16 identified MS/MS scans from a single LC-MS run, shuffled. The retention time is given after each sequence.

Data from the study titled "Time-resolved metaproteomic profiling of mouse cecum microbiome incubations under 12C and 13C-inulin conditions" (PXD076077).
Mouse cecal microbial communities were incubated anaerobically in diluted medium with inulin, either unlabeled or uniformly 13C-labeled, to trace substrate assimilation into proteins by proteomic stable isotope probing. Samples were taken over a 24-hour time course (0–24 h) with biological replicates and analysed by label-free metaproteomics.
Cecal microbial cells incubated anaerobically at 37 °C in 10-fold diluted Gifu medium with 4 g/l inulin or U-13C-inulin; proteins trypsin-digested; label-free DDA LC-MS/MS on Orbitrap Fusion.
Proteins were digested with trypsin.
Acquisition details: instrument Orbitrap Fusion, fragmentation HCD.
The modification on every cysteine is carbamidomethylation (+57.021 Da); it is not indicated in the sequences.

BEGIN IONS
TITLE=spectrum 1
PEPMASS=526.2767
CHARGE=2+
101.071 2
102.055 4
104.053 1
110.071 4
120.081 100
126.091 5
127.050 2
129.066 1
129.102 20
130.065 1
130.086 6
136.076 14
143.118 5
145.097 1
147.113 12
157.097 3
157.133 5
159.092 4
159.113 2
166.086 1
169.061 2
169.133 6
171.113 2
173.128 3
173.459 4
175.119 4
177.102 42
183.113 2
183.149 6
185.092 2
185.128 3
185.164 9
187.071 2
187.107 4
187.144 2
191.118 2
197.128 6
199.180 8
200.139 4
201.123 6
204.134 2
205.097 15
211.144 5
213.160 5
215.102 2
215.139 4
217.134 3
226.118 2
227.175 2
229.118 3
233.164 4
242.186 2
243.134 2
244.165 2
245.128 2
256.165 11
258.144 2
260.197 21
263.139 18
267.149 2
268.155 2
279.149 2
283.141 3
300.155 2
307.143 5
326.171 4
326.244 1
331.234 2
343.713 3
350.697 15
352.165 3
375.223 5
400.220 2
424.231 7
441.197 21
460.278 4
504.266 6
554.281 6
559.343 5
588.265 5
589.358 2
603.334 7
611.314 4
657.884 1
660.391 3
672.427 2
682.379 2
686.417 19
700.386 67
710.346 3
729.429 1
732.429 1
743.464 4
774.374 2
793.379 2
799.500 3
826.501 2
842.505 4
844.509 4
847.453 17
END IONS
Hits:
1) GFFPVEDLK - firm
Fragment annotation:
102.055	Imm-E
120.081	Imm-F
129.102	y(1)-H2O
130.086	y(1)-NH3
147.113	y(1)
169.133	internal-PV-CO
177.102	a(2)
197.128	internal-PV
201.123	internal-VE-CO
205.097	b(2)
217.134	internal-FP-CO
229.118	internal-VE
242.186	y(2)-H2O
245.128	internal-FP
260.197	y(2)
326.171	internal-PVE
350.697	y(6)^2
352.165	b(3)
375.223	y(3)
424.231	y(7)^2
441.197	internal-PVED
504.266	y(4)
554.281	internal-PVEDL
603.334	y(5)
682.379	y(6)-H2O
700.386	y(6)
847.453	y(7)
Elution time: 55.4 minutes

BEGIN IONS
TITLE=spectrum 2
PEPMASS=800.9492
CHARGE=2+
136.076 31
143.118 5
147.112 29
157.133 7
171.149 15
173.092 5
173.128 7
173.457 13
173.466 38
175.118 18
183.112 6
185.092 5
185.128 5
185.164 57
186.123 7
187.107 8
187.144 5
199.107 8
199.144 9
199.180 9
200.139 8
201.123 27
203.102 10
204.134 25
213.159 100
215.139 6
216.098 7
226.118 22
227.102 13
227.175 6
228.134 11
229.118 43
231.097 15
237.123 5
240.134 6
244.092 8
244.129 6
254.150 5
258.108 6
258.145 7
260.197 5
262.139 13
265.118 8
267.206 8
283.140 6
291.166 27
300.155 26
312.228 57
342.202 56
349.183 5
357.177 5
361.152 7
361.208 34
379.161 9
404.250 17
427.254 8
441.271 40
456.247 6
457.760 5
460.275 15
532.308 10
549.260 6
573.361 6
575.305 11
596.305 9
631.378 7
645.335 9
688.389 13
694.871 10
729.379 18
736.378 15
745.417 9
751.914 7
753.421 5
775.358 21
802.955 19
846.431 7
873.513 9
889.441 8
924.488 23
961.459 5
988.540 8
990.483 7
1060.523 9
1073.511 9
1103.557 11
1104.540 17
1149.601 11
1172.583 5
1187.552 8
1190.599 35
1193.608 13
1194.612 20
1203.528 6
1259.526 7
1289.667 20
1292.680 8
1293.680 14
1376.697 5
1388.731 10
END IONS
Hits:
1) VLVVSDDKNVQLSGK - firm
Fragment annotation:
147.112	y(1)
185.164	a(2)
186.123	y(2)-H2O
187.107	y(2)-NH3
204.134	y(2)
213.159	b(2)
240.134	internal-LSG-H2O
258.145	internal-LSG
291.166	y(3)
312.228	b(3)
404.250	y(4)
532.308	y(5)
631.378	y(6)
645.335	y(12)^2
694.871	y(13)^2
745.417	y(7)
873.513	y(8)
988.540	y(9)
1103.557	y(10)
1172.583	y(11)-H2O
1190.599	y(11)
1289.667	y(12)
1388.731	y(13)
Elution time: 25.8 minutes

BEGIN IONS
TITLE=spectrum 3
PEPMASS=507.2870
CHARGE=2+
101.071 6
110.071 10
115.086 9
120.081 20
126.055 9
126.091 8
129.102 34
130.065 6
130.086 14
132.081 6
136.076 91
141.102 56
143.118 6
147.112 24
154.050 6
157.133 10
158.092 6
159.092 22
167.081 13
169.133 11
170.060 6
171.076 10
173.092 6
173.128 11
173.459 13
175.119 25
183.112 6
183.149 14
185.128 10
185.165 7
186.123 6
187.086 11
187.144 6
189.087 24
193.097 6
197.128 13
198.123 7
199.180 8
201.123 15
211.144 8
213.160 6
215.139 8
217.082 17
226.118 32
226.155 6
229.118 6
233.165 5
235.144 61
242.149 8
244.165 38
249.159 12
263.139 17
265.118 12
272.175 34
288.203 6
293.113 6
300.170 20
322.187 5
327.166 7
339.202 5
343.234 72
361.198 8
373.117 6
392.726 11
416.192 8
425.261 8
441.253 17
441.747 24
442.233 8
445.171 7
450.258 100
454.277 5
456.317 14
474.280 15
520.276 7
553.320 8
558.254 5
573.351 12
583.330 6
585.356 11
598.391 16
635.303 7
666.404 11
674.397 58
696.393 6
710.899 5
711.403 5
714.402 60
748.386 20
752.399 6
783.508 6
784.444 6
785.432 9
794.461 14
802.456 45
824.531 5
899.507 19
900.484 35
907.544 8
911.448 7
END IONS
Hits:
1) IWEEIPVK - good
Fragment annotation:
129.102	y(1)-H2O
130.086	y(1)-NH3
147.112	y(1)
159.092	Imm-W
272.175	a(2)
300.170	b(2)
343.234	y(3)
442.233	y(7)-NH3^2
445.171	internal-WEE
456.317	y(4)
558.254	b(4)
585.356	y(5)
696.393	y(6)-H2O
714.402	y(6)
900.484	y(7)
Elution time: 40.8 minutes

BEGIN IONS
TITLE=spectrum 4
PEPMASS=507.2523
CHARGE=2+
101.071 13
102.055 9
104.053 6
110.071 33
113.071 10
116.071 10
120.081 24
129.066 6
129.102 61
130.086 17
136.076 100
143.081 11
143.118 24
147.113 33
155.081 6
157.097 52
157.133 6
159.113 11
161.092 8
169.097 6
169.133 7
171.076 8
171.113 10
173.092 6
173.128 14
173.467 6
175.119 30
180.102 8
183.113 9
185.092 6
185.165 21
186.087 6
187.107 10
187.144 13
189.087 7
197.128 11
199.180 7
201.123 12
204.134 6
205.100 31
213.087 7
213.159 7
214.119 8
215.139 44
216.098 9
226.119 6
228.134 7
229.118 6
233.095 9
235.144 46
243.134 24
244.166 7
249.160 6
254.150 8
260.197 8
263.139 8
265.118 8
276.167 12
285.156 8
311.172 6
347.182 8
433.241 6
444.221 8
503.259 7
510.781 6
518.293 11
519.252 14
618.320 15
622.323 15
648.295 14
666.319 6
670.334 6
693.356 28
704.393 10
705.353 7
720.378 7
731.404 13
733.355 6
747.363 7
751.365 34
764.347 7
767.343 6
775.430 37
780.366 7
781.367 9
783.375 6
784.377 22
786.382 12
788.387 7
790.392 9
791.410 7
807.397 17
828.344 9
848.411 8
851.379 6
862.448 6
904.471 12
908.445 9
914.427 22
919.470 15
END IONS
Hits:
1) VYETCTIK - firm
Fragment annotation:
102.055	Imm-E
129.102	y(1)-H2O
130.086	y(1)-NH3
136.076	Imm-Y
147.113	y(1)
235.144	a(2)
260.197	y(2)
263.139	b(2)
503.259	y(4)-H2O
622.323	y(5)
733.355	y(6)-H2O
751.365	y(6)
914.427	y(7)
Elution time: 12.7 minutes

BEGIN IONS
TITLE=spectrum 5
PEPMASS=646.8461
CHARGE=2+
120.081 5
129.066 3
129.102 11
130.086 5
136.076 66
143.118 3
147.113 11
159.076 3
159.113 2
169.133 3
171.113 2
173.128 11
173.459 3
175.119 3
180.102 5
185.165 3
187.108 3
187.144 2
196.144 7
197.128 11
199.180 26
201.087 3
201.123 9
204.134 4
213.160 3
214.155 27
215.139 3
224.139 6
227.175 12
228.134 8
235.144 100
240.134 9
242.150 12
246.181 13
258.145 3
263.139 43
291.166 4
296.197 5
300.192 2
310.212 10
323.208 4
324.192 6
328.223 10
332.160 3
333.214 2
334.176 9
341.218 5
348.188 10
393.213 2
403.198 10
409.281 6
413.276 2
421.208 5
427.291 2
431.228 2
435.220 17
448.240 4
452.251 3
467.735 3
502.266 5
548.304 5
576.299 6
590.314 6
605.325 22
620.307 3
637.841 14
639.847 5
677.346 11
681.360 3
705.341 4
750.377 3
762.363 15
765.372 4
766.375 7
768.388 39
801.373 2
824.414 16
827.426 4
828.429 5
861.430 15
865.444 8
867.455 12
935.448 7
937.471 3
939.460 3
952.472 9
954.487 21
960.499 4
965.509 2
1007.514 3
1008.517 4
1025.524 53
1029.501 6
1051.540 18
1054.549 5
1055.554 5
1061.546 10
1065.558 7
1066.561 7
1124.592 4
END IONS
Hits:
1) QIVQFTGASDVK - firm
Fragment annotation:
120.081	Imm-F
129.102	y(1)-H2O
130.086	y(1)-NH3
147.113	y(1)
214.155	a(2)
224.139	b(2)-H2O
242.150	b(2)
246.181	y(2)
323.208	b(3)-H2O
324.192	b(3)-NH3
341.218	b(3)
448.240	y(4)
452.251	b(4)-NH3
467.735	y(9)-H2O^2
576.299	y(6)
637.841	parent-H2O^2
677.346	y(7)
824.414	y(8)
828.429	b(8)-NH3
935.448	y(9)-NH3
952.472	y(9)
1029.501	b(10)-H2O
1051.540	y(10)
Elution time: 31.3 minutes

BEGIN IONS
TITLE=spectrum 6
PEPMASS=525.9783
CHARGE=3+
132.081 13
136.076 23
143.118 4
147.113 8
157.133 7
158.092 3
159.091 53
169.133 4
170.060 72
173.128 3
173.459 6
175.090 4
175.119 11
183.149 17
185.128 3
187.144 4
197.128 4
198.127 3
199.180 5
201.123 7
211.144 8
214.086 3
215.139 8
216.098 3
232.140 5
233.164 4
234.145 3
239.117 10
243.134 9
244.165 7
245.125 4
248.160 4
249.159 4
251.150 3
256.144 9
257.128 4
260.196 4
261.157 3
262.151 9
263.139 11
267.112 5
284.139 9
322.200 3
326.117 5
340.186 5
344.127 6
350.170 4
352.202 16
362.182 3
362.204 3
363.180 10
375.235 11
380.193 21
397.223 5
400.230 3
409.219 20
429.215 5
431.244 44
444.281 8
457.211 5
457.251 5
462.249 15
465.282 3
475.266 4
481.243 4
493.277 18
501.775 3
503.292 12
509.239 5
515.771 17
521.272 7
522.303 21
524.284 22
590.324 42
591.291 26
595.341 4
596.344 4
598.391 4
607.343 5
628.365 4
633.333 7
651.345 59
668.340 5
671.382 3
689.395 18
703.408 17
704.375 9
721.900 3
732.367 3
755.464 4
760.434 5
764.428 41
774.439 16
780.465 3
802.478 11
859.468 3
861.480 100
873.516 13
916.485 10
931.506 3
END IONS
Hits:
1) ELHIPVIALSQLSR - firm
Fragment annotation:
158.092	y(1)-NH3
175.119	y(1)
215.139	a(2)
243.134	b(2)
245.125	y(2)-NH3
262.151	y(2)
362.182	b(3)-H2O
375.235	y(3)
380.193	b(3)
465.282	a(4)
475.266	b(4)-H2O
493.277	b(4)
503.292	y(4)
590.324	b(5)
671.382	b(6)-H2O
689.395	b(6)
703.408	y(6)
774.439	y(7)
802.478	b(7)
873.516	b(8)
Elution time: 65.9 minutes

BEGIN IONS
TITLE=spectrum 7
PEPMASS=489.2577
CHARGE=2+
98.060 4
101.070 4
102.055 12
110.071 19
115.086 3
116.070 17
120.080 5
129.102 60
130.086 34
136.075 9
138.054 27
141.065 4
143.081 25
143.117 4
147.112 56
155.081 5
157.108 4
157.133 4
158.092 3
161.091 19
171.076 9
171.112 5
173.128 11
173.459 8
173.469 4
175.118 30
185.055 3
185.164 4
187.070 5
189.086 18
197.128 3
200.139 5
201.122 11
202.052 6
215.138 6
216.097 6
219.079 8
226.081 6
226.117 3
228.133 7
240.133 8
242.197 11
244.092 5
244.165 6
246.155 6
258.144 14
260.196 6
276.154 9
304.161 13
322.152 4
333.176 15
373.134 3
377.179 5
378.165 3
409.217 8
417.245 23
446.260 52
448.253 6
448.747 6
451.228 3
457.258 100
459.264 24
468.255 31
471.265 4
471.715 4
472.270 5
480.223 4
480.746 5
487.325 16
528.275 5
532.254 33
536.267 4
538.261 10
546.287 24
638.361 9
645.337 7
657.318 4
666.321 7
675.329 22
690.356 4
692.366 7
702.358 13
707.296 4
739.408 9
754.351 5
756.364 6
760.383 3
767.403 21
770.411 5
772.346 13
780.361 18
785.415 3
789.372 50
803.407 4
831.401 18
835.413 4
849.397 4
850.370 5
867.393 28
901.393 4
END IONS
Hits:
1) RIM[Oxidation]DLGEK - good
Fragment annotation:
102.055	Imm-E
129.102	y(1)-H2O
130.086	y(1)-NH3
147.112	y(1)
242.197	a(2)
258.144	y(2)-H2O
276.154	y(2)
333.176	y(3)
446.260	y(4)
457.258	parent-CH4SO^2
468.255	b(4)-CH4SO
480.746	parent-NH3^2
532.254	b(4)
638.361	b(6)-CH4SO
645.337	b(5)
702.358	b(6)
767.403	b(7)-CH4SO
803.407	a(7)
831.401	b(7)
Elution time: 9.9 minutes

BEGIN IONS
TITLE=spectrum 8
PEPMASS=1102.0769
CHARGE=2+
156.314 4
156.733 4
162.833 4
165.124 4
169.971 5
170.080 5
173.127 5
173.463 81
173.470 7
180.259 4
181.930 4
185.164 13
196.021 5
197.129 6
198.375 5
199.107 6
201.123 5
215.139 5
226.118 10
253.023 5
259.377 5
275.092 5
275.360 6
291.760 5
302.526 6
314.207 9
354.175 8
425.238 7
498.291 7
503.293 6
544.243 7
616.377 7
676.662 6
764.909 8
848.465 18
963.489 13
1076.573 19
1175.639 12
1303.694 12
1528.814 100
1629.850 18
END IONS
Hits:
1) VLTEMTPQQVIDTMLASGLR - firm
Fragment annotation:
185.164	a(2)
197.129	internal-LT-H2O
199.107	internal-TP
215.139	internal-LT
226.118	internal-PQ
314.207	b(3)
354.175	internal-PQQ
425.238	b(4)-H2O
503.293	y(5)
616.377	y(6)
764.909	y(14)^2
848.465	y(8)
963.489	y(9)
1076.573	y(10)
1175.639	y(11)
1303.694	y(12)
1528.814	y(14)
1629.850	y(15)
Elution time: 80.5 minutes

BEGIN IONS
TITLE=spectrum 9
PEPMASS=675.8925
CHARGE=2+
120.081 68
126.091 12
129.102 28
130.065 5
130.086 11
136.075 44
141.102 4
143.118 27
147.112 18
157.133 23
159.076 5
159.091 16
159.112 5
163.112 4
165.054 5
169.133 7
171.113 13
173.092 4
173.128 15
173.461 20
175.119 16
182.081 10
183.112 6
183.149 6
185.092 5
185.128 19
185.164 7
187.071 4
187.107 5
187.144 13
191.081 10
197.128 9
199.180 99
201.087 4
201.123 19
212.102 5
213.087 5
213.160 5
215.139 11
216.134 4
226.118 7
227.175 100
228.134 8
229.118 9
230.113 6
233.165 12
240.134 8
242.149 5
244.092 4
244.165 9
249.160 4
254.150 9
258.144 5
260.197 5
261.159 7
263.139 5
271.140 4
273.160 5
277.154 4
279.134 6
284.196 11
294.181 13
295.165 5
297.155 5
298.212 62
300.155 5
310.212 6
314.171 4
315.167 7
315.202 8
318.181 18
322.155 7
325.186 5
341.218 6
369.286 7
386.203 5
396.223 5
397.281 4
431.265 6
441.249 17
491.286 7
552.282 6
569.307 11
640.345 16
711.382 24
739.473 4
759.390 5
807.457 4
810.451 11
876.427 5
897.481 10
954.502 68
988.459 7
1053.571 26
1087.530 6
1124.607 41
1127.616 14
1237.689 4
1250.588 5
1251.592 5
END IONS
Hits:
1) ILAVGSVAAQFFK - firm
Fragment annotation:
120.081	Imm-F
129.102	y(1)-H2O
130.086	y(1)-NH3
143.118	internal-AV-CO
147.112	y(1)
157.133	internal-LA-CO
159.112	internal-SV-CO
171.113	internal-AV
185.128	internal-LA
187.107	internal-SV
199.180	a(2)
227.175	b(2)
228.134	internal-AVG
240.134	internal-SVA-H2O
242.149	internal-VAA
258.144	internal-SVA
271.140	internal-AAQ
277.154	y(2)-NH3
284.196	internal-LAV
294.181	y(2)
298.212	b(3)
315.167	internal-AVGS
341.218	internal-LAVG
369.286	a(4)
397.281	b(4)
441.249	y(3)
552.282	y(4)-NH3
569.307	y(4)
640.345	y(5)
711.382	y(6)
810.451	y(7)
897.481	y(8)
954.502	y(9)
1053.571	y(10)
1124.607	y(11)
1237.689	y(12)
Elution time: 74.0 minutes

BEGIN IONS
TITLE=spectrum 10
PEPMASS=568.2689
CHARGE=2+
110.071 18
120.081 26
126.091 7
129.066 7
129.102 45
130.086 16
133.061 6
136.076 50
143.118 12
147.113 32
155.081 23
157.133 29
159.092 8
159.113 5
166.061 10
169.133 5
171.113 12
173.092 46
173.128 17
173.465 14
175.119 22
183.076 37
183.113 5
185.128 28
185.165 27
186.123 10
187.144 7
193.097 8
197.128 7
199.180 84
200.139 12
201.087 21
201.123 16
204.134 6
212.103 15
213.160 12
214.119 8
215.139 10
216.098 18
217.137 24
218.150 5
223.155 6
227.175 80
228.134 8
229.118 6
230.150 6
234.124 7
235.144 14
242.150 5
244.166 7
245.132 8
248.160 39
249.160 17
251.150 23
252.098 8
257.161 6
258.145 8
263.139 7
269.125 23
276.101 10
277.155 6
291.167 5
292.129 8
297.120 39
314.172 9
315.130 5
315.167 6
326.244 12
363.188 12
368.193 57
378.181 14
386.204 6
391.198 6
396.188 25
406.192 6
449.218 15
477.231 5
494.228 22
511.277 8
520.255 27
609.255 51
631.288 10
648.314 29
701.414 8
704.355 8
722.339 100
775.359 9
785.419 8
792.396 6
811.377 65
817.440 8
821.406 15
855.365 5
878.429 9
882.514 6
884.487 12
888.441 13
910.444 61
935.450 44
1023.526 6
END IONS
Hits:
1) EAGGVLDMDTK - firm
Fragment annotation:
129.102	y(1)-H2O
130.086	y(1)-NH3
147.113	y(1)
173.092	a(2)
183.076	b(2)-H2O
201.087	b(2)
214.119	internal-GGV
230.150	y(2)-H2O
248.160	y(2)
297.120	b(4)-H2O
315.130	b(4)
363.188	y(3)
396.188	b(5)-H2O
494.228	y(4)
609.255	y(5)
722.339	y(6)
821.406	y(7)
878.429	y(8)
935.450	y(9)
Elution time: 25.1 minutes

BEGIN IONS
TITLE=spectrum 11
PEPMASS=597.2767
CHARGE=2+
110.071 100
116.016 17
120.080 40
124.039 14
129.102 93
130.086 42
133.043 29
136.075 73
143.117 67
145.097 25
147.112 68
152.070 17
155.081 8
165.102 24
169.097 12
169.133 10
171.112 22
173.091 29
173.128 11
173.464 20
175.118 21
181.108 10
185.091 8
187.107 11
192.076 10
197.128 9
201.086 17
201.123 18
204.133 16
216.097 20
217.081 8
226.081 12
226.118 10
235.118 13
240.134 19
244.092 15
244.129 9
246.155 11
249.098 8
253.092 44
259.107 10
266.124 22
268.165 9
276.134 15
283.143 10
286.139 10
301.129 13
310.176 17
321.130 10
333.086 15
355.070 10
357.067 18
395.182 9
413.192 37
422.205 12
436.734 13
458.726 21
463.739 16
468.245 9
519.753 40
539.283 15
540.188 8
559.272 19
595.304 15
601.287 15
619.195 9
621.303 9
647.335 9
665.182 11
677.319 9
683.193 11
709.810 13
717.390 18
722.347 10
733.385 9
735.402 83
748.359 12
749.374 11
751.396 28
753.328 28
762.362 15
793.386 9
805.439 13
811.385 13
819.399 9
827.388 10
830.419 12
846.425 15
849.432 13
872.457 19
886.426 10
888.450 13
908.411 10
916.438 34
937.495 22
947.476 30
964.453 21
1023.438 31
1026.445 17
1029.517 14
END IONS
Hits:
1) AVDDATQASMGK - firm
Fragment annotation:
129.102	y(1)-H2O
130.086	y(1)-NH3
143.117	a(2)
147.112	y(1)
171.112	b(2)
187.107	y(2)-NH3
204.133	y(2)
286.139	b(3)
422.205	y(4)
621.303	y(6)
722.347	y(7)
793.386	y(8)
908.411	y(9)
1023.438	y(10)
Elution time: 11.5 minutes

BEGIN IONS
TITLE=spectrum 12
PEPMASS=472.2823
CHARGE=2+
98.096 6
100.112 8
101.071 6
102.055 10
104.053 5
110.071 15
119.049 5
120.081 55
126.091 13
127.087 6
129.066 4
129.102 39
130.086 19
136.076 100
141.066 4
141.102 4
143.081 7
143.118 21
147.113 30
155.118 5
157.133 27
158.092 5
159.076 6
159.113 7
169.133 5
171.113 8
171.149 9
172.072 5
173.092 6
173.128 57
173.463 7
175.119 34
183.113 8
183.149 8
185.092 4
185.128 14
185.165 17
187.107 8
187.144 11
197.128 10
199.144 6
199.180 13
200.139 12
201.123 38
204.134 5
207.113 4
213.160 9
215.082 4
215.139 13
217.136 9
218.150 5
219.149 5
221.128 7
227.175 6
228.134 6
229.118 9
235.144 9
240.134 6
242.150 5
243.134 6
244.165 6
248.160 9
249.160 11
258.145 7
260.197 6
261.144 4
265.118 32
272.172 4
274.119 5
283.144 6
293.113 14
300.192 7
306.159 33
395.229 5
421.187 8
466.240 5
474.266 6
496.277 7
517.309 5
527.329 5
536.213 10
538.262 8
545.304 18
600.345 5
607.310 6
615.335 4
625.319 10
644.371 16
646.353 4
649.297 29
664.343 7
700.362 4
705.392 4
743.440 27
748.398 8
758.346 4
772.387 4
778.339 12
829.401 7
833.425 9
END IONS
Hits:
1) TVVVAIADR - firm
Fragment annotation:
158.092	y(1)-NH3
173.128	a(2)
175.119	y(1)
183.113	b(2)-H2O
201.123	b(2)
300.192	b(3)
474.266	y(4)
545.304	y(5)
644.371	y(6)
743.440	y(7)
Another precursor seems to contribute: NGFETFTK, 2+, precursor 472.23. Ions: y(1) 147.113, b(2) 172.072, y(2) 248.160, y(3) 395.229, y(4) 496.277, y(5) 625.319, y(6) 772.387
Elution time: 23.2 minutes

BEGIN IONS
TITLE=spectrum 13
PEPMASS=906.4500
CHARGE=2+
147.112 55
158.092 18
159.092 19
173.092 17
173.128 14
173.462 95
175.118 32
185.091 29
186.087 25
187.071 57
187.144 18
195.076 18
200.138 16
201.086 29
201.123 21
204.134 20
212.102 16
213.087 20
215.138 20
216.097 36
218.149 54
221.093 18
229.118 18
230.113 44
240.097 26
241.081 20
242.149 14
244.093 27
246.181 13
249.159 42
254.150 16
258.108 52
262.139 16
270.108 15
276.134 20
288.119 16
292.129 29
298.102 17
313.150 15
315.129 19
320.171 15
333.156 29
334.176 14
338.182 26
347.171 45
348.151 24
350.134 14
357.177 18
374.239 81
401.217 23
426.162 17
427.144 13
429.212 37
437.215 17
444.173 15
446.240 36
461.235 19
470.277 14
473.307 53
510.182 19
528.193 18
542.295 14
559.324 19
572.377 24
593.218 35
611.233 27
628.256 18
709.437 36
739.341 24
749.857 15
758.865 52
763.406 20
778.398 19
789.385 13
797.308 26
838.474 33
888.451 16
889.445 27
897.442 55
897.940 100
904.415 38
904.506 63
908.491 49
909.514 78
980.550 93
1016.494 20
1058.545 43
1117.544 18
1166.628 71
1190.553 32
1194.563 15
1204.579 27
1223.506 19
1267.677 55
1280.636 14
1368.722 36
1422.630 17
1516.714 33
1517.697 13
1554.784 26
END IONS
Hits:
1) QEGETTWAAEHVVGVAK - firm
Fragment annotation:
147.112	y(1)
159.092	Imm-W
173.092	internal-AE-CO
187.071	internal-EG
200.138	y(2)-H2O
201.086	internal-AE
201.123	y(2)-NH3
218.149	y(2)
230.113	a(2)
240.097	b(2)-H2O
241.081	b(2)-NH3
258.108	b(2)
270.108	internal-GET-H2O
288.119	internal-GET
298.102	b(3)-NH3
315.129	b(3)
374.239	y(4)
426.162	b(4)-H2O
427.144	b(4)-NH3
437.215	internal-AEHV
444.173	b(4)
473.307	y(5)
528.193	b(5)-NH3
572.377	y(6)
628.256	b(6)-H2O
709.437	y(7)
739.341	b(14)-H2O^2
838.474	y(8)
897.442	parent-H2O^2
897.940	parent-NH3^2
909.514	y(9)
980.550	y(10)
1166.628	y(11)
1267.677	y(12)
1368.722	y(13)
1554.784	y(15)
Elution time: 36.2 minutes

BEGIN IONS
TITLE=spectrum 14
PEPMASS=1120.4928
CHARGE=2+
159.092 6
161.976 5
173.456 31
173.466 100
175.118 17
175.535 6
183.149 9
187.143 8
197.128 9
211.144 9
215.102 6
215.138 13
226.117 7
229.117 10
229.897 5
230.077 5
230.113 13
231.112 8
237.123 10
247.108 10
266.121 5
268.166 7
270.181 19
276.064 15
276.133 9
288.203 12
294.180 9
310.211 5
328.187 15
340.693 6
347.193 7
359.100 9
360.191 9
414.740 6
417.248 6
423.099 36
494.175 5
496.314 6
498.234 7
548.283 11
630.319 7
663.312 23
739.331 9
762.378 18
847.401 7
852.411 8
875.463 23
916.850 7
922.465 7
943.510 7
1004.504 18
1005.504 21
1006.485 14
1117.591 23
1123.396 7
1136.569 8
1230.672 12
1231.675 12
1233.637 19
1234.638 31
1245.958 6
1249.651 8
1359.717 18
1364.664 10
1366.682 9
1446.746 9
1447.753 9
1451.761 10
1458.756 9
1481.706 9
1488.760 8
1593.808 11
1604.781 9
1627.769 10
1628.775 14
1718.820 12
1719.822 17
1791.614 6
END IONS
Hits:
1) CDM[Oxidation]VDDEELLELVDMEIR - firm
Fragment annotation:
175.118	y(1)
276.064	b(2)
288.203	y(2)
328.187	internal-LVD
359.100	b(3)-CH4SO
417.248	y(3)
423.099	b(3)
548.283	y(4)
663.312	y(5)
762.378	y(6)
875.463	y(7)
1004.504	y(8)
1005.504	y(8)+i
1117.591	y(9)
1123.396	b(9)
1230.672	y(10)
1231.675	y(10)+i
1359.717	y(11)
1488.760	y(12)
1718.820	y(14)
1719.822	y(14)+i
Elution time: 78.9 minutes

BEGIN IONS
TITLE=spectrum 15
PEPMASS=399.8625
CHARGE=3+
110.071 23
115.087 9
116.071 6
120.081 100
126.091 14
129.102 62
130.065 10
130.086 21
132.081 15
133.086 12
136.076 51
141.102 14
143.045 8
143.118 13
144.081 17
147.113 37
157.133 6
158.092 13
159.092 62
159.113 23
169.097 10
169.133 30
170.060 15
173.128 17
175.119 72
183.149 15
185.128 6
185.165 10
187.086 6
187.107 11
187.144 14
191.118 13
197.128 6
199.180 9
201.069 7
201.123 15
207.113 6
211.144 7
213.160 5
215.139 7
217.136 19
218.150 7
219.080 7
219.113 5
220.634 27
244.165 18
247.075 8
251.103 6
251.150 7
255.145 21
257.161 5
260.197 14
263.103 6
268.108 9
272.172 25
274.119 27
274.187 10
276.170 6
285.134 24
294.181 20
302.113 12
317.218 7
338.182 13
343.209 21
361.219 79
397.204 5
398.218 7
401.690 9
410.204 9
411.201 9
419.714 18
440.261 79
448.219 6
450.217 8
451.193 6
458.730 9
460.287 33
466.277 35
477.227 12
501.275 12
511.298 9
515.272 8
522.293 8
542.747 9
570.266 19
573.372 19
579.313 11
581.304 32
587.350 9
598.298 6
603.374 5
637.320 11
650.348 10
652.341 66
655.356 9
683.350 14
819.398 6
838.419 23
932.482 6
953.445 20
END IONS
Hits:
1) IMDWADKYR - firm
Fragment annotation:
136.076	Imm-Y
158.092	y(1)-NH3
159.092	Imm-W
175.119	y(1)
217.136	a(2)
338.182	y(2)
411.201	y(6)-NH3^2
419.714	y(6)^2
466.277	y(3)
477.227	y(7)^2
542.747	y(8)^2
581.304	y(4)
652.341	y(5)
838.419	y(6)
953.445	y(7)
Elution time: 32.4 minutes

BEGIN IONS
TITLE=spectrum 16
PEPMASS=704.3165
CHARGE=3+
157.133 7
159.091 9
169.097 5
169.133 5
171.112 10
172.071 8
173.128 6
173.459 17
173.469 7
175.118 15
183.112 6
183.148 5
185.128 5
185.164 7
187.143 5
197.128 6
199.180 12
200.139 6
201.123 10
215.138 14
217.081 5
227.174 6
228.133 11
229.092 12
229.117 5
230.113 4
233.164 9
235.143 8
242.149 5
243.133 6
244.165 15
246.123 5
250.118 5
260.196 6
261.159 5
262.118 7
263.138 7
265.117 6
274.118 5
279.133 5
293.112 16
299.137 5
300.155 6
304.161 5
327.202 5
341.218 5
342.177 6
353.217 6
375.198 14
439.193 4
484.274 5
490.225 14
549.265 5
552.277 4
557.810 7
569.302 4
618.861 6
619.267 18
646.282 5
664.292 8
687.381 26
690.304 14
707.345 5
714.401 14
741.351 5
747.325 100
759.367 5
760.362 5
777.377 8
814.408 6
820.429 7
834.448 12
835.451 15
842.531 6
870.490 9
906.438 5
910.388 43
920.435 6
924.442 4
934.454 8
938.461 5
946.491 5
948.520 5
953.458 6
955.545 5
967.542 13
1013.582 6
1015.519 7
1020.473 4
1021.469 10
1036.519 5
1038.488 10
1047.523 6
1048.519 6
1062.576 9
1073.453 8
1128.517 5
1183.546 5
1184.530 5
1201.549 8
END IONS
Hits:
1) LGTNYDLFNYYGAEDAER - firm
Fragment annotation:
171.112	b(2)
175.118	y(1)
244.165	a(3)
304.161	y(2)
375.198	y(3)
490.225	y(4)
549.265	b(5)
619.267	y(5)
646.282	b(6)-H2O
664.292	b(6)
690.304	y(6)
747.325	y(7)
759.367	b(7)-H2O
777.377	b(7)
906.438	b(8)-H2O
910.388	y(8)
924.442	b(8)
1020.473	b(9)-H2O
1021.469	b(9)-NH3
1038.488	b(9)
1073.453	y(9)
1183.546	b(10)-H2O
1184.530	b(10)-NH3
1201.549	b(10)
Elution time: 63.7 minutes